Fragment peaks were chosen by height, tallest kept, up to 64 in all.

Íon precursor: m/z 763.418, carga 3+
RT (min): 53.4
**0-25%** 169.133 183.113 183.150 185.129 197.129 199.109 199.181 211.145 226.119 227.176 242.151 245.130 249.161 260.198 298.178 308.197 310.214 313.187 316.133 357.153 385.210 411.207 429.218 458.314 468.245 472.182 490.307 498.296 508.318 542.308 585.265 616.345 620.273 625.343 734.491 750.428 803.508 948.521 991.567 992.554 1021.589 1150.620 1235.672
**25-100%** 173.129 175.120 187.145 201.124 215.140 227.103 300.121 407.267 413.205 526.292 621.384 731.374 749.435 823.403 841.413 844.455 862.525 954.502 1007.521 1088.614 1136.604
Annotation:
260.198,y2
616.345,y5
731.374,y6
844.455,y7
1007.521,y8
211.145,b2
298.178,b3
413.205,b4
526.292,b5
841.413,b8
954.502,b9
823.403,b8-H2O
1150.620,b11-H2O
183.150,a2
385.210,a4
498.296,a5
300.121,int PSD
316.133,int PMS
357.153,int NNQ
429.218,int LPMS
472.182,int DNNQ
First choice: LPSDLPMSLLTLYLDNNQIK
Conf.: high, 99%
Could also be: n/a
PTMs: none; Explained intensity: 35%; Cleavages seen: 11 of 19; Protein: Lumican (LUM, A0A286XVU9); Organism: Cavia porcellus; Precursor neutral mass: 2287.232 Da

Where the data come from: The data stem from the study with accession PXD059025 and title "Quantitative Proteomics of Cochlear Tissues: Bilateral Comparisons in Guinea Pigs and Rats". The study covers Rattus norvegicus and Cavia porcellus. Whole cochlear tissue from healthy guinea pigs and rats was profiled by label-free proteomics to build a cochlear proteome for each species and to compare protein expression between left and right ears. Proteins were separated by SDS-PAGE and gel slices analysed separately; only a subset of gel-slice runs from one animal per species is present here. Experimental condition: run type: fraction series; material: cochlea (whole tissue); health: healthy; extract: SDS-PAGE in-gel trypsin digest; fraction: gel slice 4. Cleavage enzyme: trypsin. The instrument was Q Exactive, and the fragmentation method was HCD.